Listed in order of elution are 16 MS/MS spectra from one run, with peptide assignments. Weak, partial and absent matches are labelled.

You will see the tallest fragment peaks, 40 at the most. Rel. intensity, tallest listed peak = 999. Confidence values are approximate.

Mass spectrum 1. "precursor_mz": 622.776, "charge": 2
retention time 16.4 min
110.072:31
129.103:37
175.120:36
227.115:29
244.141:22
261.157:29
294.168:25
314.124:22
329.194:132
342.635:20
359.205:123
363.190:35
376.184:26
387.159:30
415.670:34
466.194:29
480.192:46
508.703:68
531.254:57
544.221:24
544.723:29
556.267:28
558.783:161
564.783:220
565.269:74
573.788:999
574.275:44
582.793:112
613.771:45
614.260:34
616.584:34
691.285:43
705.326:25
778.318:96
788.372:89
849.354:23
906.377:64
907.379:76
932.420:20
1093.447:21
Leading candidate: SRYPQSS[Phospho]PSR
Confidence in the match: likely, 80%
Alternatives: SRYPQS[Phospho]SPSR (unlikely, 10%)
Peak assignments, assuming the first: 175.120 (y1+), 227.115 (b2-NH3+), 244.141 (b2+), 359.205 (y3+), 573.788 (p-H3PO4++), 613.771 (p-H2O++), 614.260 (p-NH3++), 788.372 (b7-H3PO4+)

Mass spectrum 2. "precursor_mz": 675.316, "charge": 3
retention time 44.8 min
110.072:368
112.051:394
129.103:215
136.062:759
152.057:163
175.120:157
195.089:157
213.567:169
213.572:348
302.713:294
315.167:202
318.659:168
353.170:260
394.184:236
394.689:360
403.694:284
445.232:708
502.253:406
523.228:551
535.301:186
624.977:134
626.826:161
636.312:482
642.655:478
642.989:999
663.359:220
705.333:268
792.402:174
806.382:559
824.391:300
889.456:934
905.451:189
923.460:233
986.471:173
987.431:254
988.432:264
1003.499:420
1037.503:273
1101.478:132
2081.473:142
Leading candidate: HGAGAEISTVNPEQYS[Phospho]KR
Confidence in the match: confident, 99%
Peak assignments: 110.072 (imm(H)), 175.120 (y1+), 195.089 (b2+), 315.167 (internal TVN), 318.659 (b7++), 353.170 (b8-H2O++), 394.184 (b5+), 403.694 (b9-H2O++), 445.232 (y7-H3PO4++), 502.253 (y8-H3PO4++), 523.228 (b6+), 535.301 (y4-H3PO4+), 636.312 (b7+), 642.655 (p-H3PO4+++), 642.989 (p-H3PO4+++ iso1), 663.359 (y5-H3PO4+), 705.333 (b8-H2O+), 792.402 (y6-H3PO4+), 806.382 (b9-H2O+), 824.391 (b9+), 889.456 (y7-H3PO4+), 905.451 (b10-H2O+), 923.460 (b10+), 987.431 (y7+), 988.432 (y7+ iso1), 1003.499 (y8-H3PO4+), 1037.503 (b11+), 1101.478 (y8+)

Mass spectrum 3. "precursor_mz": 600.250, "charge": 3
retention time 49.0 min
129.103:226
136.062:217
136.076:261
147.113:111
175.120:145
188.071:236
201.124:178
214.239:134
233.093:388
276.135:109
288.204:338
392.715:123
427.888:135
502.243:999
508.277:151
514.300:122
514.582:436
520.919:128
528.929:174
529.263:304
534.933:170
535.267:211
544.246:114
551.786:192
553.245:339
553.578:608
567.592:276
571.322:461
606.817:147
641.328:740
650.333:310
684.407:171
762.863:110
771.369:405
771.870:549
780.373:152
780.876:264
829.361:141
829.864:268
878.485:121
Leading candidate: AS[Phospho]YSS[Phospho]QHGHLGPELR
Confidence in the match: probable, 85%
Alternatives: ASY[Phospho]SS[Phospho]QHGHLGPELR (unlikely, 5%)
Peak assignments, assuming the first: 136.076 (imm(Y)), 175.120 (y1+), 288.204 (y2+), 508.277 (y9++), 514.300 (y4+), 567.592 (p-H3PO4+++), 571.322 (y5+), 606.817 (y11-H3PO4++), 650.333 (y12-H3PO4++), 684.407 (y6+), 878.485 (y8+)

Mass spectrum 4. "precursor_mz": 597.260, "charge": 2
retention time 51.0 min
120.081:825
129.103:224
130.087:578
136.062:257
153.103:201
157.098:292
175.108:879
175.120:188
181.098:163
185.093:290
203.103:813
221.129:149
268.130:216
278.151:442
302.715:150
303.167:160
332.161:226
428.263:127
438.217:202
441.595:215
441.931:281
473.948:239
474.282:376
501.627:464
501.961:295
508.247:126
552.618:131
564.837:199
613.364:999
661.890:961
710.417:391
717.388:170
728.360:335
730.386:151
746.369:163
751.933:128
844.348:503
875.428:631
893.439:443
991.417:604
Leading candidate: TTFSENLSS[Phospho]K
Confidence in the match: possible, 50%
Alternatives: TTFSENLS[Phospho]SK (possible, 40%)
Peak assignments, assuming the first: 120.081 (imm(F)), 129.103 (y1-H2O+), 130.087 (y1-NH3+), 175.108 (a2+), 185.093 (b2-H2O+), 203.103 (b2+), 303.167 (y3-H3PO4+), 332.161 (b3-H2O+), 746.369 (y7-H3PO4+), 844.348 (y7+), 893.439 (y8-H3PO4+), 991.417 (y8+)

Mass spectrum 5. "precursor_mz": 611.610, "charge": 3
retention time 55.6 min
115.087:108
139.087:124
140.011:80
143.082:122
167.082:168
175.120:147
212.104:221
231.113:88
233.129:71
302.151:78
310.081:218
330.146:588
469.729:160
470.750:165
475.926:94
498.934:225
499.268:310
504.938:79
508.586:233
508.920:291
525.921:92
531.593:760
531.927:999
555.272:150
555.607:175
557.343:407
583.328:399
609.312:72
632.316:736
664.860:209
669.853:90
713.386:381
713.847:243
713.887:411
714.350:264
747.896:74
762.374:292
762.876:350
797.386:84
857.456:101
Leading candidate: AAS[Phospho]PYSQRPAS[Phospho]PTAIR
Confidence in the match: probable, 85%
Peak assignments: 115.087 (a2+), 143.082 (b2+), 175.120 (y1+), 212.104 (b3-H3PO4+), 310.081 (b3+), 508.586 (y13+++), 508.920 (y13+++ iso1), 557.343 (y5+), 583.328 (y11-H3PO4++), 632.316 (y11++), 664.860 (y12-H3PO4++), 713.386 (y13-H3PO4++), 713.847 (y12++), 713.887 (y13-H3PO4++ iso1), 714.350 (y12++ iso1), 762.374 (y13++), 762.876 (y13++ iso1)

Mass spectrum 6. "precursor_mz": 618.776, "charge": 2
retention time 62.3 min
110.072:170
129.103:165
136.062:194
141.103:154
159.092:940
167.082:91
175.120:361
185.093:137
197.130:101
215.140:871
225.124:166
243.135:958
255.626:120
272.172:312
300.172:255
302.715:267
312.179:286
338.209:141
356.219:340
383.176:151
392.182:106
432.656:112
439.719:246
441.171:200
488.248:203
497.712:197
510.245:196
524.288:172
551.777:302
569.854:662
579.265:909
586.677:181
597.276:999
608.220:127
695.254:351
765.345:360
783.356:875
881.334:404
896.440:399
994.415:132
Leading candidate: ELLWSS[Phospho]EHR
Confidence in the match: confident, 99%
Peak assignments: 110.072 (imm(H)), 159.092 (imm(W)), 175.120 (y1+), 215.140 (a2+), 225.124 (b2-H2O+), 243.135 (b2+), 255.626 (y4-H3PO4++), 300.172 (internal LW), 312.179 (y2+), 338.209 (b3-H2O+), 356.219 (b3+), 392.182 (y6-H3PO4++), 432.656 (y6-NH3++), 441.171 (y6++), 497.712 (y7++), 510.245 (y4-H3PO4+), 524.288 (b4-H2O+), 597.276 (y5-H3PO4+), 608.220 (y4+), 695.254 (y5+), 783.356 (y6-H3PO4+), 881.334 (y6+), 896.440 (y7-H3PO4+), 994.415 (y7+)

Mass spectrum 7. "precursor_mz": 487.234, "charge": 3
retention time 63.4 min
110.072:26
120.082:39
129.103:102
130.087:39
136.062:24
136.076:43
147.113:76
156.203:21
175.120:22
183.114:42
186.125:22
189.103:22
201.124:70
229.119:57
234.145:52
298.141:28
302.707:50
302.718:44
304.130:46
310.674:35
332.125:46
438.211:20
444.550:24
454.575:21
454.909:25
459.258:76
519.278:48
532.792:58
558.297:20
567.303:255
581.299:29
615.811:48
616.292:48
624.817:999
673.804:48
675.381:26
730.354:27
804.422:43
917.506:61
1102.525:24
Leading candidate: LDS[Phospho]FLERPSTSK
Confidence in the match: confident, 99%
Peak assignments: 120.082 (imm(F)), 129.103 (y1-H2O+), 130.087 (y1-NH3+), 147.113 (y1+), 201.124 (a2+), 229.119 (b2+), 234.145 (y2+), 298.141 (b3-H3PO4+), 454.575 (p-H3PO4+++), 454.909 (p-H3PO4+++ iso1), 459.258 (y8++), 519.278 (y5+), 532.792 (y9++), 558.297 (b5-H3PO4+), 567.303 (y10-H3PO4++), 616.292 (y10++), 624.817 (y11-H3PO4++), 673.804 (y11++), 675.381 (y6+), 804.422 (y7+), 917.506 (y8+)

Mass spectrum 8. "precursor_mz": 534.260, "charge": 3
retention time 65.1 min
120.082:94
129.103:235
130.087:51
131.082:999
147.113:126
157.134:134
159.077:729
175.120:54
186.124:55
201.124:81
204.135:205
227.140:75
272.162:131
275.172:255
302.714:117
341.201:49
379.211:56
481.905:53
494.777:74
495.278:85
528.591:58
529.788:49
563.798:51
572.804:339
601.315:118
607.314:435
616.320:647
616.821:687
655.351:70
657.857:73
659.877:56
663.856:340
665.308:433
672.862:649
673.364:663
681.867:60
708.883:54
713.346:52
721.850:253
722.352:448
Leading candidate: SALSSS[Phospho]LRDLSEAGK
Confidence in the match: unlikely, 35%
Alternatives: SALSSSLRDLS[Phospho]EAGK (unlikely, 30%); SALSS[Phospho]SLRDLSEAGK (unlikely, 30%)
Peak assignments, assuming the first: 129.103 (y1-H2O+), 130.087 (y1-NH3+), 131.082 (a2+), 147.113 (y1+), 159.077 (b2+), 186.124 (y2-H2O+), 201.124 (internal LS), 204.135 (y2+), 272.162 (b3+), 275.172 (y3+), 494.777 (y9++), 495.278 (y9++ iso1), 572.804 (y11-H3PO4++), 616.320 (y12-H3PO4++), 616.821 (y12-H3PO4++ iso1), 665.308 (y12++), 672.862 (y13-H3PO4++), 673.364 (y13-H3PO4++ iso1), 721.850 (y13++)

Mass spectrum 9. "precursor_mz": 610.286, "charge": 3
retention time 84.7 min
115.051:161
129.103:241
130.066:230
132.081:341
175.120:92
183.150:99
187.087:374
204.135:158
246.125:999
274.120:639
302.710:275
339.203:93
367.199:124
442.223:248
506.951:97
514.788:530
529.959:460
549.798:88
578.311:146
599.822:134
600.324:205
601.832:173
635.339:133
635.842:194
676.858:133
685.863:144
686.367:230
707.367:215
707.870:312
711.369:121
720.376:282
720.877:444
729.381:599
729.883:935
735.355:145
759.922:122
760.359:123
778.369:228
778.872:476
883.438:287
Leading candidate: SWSTATS[Phospho]PLGGERPFR
Confidence in the match: likely, 75%
Alternatives: SWSTAT[Phospho]SPLGGERPFR (unlikely, 15%)
Peak assignments, assuming the first: 175.120 (y1+), 246.125 (a2+), 274.120 (b2+), 514.788 (y9++), 599.822 (y11-H3PO4++), 635.339 (y12-H3PO4++), 635.842 (y12-H3PO4++ iso1), 685.863 (y13-H3PO4++), 686.367 (y5-H2O+), 729.381 (y14-H3PO4++), 729.883 (y14-H3PO4++ iso1), 778.369 (y14++), 778.872 (b15-H3PO4++)

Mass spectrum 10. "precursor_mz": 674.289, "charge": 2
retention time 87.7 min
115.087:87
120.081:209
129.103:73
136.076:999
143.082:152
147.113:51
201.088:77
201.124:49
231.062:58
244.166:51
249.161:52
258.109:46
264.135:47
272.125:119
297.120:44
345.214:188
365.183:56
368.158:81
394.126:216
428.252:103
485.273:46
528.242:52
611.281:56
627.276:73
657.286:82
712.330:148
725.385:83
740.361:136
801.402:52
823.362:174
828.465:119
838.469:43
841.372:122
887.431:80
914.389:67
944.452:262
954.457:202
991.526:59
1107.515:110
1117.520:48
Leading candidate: DDYLETISS[Phospho]PK
Confidence in the match: likely, 80%
Alternatives: DDYLETIS[Phospho]SPK (unlikely, 20%)
Peak assignments, assuming the first: 129.103 (y1-H2O+), 136.076 (imm(Y)), 147.113 (y1+), 201.124 (internal IS), 231.062 (b2+), 244.166 (y2+), 394.126 (b3+), 611.281 (y5+), 712.330 (y6+), 823.362 (y7-H2O+), 841.372 (y7+), 954.457 (y8+), 1117.520 (y9+)

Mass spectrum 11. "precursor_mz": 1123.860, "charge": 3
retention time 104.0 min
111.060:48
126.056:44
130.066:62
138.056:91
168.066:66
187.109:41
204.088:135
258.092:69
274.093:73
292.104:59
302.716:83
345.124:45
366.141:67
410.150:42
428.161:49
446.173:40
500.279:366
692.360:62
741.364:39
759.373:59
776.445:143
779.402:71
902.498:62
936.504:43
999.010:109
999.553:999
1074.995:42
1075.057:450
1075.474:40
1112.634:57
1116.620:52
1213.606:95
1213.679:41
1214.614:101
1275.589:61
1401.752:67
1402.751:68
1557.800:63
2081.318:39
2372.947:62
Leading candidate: ISPC[Carbamidomethyl]STLTSSTAS[Phospho]PPASSPC[Carbamidomethyl]STLPPISTNATAK
Confidence in the match: possible, 45%
Alternatives: ISPC[Carbamidomethyl]STLTS[Phospho]STASPPASSPC[Carbamidomethyl]STLPPISTNATAK (unlikely, 15%); ISPC[Carbamidomethyl]STLTSS[Phospho]TASPPASSPC[Carbamidomethyl]STLPPISTNATAK (unlikely, 10%); ISPC[Carbamidomethyl]STLTSST[Phospho]ASPPASSPC[Carbamidomethyl]STLPPISTNATAK (unlikely, 5%)
Peak assignments, assuming the first: 187.109 (y4-NH3++), 258.092 (internal PC[Carbamidomethyl]), 345.124 (internal SPC[Carbamidomethyl]), 446.173 (internal PC[Carbamidomethyl]ST), 500.279 (y10++), 692.360 (y7+), 741.364 (b7-H2O+), 759.373 (b7+), 779.402 (y15++), 902.498 (y9+), 999.010 (y20++), 999.553 (y10+), 1112.634 (y11+), 1213.679 (y12+), 1275.589 (b13-H3PO4+), 1557.800 (y15+)

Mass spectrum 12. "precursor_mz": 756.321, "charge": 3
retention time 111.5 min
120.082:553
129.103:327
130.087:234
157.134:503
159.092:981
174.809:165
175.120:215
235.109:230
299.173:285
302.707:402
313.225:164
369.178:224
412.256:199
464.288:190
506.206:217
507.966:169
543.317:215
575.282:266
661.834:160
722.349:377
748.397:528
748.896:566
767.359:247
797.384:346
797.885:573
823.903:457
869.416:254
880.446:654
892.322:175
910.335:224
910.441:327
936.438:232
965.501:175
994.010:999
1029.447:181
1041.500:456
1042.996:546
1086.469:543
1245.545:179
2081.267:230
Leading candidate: S[Phospho]HSGSSSSLLSAGC[Carbamidomethyl]FFGDEVR
Confidence in the match: possible, 40%
Alternatives: SHSGS[Phospho]SSSLLSAGC[Carbamidomethyl]FFGDEVR (unlikely, 15%); SHS[Phospho]GSSSSLLSAGC[Carbamidomethyl]FFGDEVR (unlikely, 10%); SHSGSSS[Phospho]SLLSAGC[Carbamidomethyl]FFGDEVR (unlikely, 10%)
Peak assignments, assuming the first: 120.082 (imm(F)), 175.120 (y1+), 575.282 (y5+), 722.349 (y6+), 869.416 (y7+), 892.322 (b9-H2O+), 910.335 (b9+), 1029.447 (y8+), 1086.469 (y9+)

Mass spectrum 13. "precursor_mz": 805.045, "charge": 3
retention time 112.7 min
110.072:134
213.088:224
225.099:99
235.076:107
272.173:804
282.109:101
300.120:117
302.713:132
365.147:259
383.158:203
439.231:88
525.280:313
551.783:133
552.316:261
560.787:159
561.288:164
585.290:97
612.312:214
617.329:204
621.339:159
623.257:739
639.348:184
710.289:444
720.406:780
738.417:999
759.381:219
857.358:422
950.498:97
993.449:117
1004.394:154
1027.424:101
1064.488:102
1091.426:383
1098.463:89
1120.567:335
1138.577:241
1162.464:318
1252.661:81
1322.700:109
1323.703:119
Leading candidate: HSTLLSVPDSTLASM[Oxidation]FSPSS[Phospho]PR
Confidence in the match: probable, 95%
Alternatives: HSTLLSVPDSTLASM[Oxidation]FSPS[Phospho]SPR (unlikely, 5%)
Peak assignments, assuming the first: 110.072 (imm(H)), 213.088 (internal PD), 225.099 (b2+), 235.076 (internal SM[Oxidation]), 272.173 (y2+), 282.109 (internal PDS-H2O), 300.120 (internal PDS), 439.231 (b4+), 525.280 (y5-H3PO4+), 552.316 (b5+), 560.787 (b11-H2O++), 561.288 (b11-H2O++ iso1), 585.290 (internal PDSTLA), 612.312 (y6-H3PO4+), 617.329 (b12-H2O++), 621.339 (b6-H2O+), 623.257 (y5+), 639.348 (b6+), 710.289 (y6+), 720.406 (b7-H2O+), 738.417 (b7+), 759.381 (y7-H3PO4+), 857.358 (y7+), 950.498 (b9+), 993.449 (y9-H3PO4+), 1004.394 (y8+), 1027.424 (y9-CH4SO+), 1064.488 (y10-H3PO4+), 1091.426 (y9+), 1098.463 (y10-CH4SO+), 1120.567 (b11-H2O+), 1138.577 (b11+), 1162.464 (y10+), 1322.700 (b13+), 1323.703 (b13+ iso1)

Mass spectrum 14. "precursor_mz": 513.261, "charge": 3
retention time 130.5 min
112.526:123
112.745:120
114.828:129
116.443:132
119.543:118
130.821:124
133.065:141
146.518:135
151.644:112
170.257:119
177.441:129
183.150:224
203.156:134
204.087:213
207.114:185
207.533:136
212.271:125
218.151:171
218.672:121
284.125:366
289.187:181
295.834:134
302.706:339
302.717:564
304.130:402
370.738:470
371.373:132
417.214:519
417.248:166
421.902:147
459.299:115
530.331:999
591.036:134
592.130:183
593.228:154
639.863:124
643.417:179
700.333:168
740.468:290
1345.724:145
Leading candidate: S[Phospho]FSLPADPILQAAK
Confidence in the match: possible, 55%
Alternatives: SFS[Phospho]LPADPILQAAK (possible, 40%)
Peak assignments, assuming the first: 218.151 (y2+), 284.125 (internal PAD), 289.187 (y3+), 304.130 (b3-H3PO4+), 370.738 (y7++), 417.214 (b4-H3PO4+), 417.248 (y4+), 530.331 (y5+), 643.417 (y6+), 700.333 (b7-H3PO4+), 740.468 (y7+)

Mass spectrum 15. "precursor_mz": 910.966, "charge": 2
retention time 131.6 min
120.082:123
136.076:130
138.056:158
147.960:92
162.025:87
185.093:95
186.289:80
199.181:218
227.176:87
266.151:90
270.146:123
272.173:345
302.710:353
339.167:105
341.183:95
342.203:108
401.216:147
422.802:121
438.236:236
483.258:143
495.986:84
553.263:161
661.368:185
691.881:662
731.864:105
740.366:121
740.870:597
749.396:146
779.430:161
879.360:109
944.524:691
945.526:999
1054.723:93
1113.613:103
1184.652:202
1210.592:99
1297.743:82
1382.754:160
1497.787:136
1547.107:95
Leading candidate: ILDPTAS[Phospho]VPSVFIEPR
Confidence in the match: probable, 90%
Peak assignments: 120.082 (imm(F)), 199.181 (a2+), 227.176 (b2+), 270.146 (internal PTA), 272.173 (y2+), 342.203 (b3+), 401.216 (y3+), 661.368 (y5+), 740.366 (y13++), 779.430 (b8-H3PO4+), 944.524 (y8+), 1210.592 (y10+)

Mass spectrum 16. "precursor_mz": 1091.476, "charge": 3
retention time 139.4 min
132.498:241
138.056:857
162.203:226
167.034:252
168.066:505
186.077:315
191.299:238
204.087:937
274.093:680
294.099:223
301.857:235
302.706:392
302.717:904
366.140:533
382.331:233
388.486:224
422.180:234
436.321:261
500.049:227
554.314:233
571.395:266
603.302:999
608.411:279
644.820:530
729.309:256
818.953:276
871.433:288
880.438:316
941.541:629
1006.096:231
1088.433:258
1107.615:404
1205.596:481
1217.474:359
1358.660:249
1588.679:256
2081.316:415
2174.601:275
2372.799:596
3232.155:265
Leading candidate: DPSSNDINGGMEPTPSTVST[Phospho]PS[Phospho]PSADLLGLR
Confidence in the match: possible, 60%
Alternatives: DPSSNDINGGMEPTPSTVS[Phospho]TPS[Phospho]PSADLLGLR (unlikely, 10%); DPSSNDINGGMEPTPST[Phospho]VSTPS[Phospho]PSADLLGLR (unlikely, 10%); DPSSNDINGGMEPTPS[Phospho]TVSTPS[Phospho]PSADLLGLR (unlikely, 5%)
Peak assignments, assuming the first: 554.314 (y11-H3PO4++), 571.395 (y5+), 603.302 (y11++), 644.820 (y12-H3PO4++), 729.309 (b7+), 880.438 (y17-H3PO4++), 941.541 (y9+), 1088.433 (b11+), 1107.615 (y11-H3PO4+), 1205.596 (y11+), 1217.474 (b12+)

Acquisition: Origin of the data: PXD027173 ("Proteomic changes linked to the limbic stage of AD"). Derived from Homo sapiens. The sample: material: brain tissue, perirhinal cortex; clinical group: Alzheimer's disease (Braak stage III-IV); extract: Fe(III)-IMAC phosphopeptide enrichment. Digestion enzyme: trypsin. Precursors were fragmented using HCD; instrument: Q Exactive HF.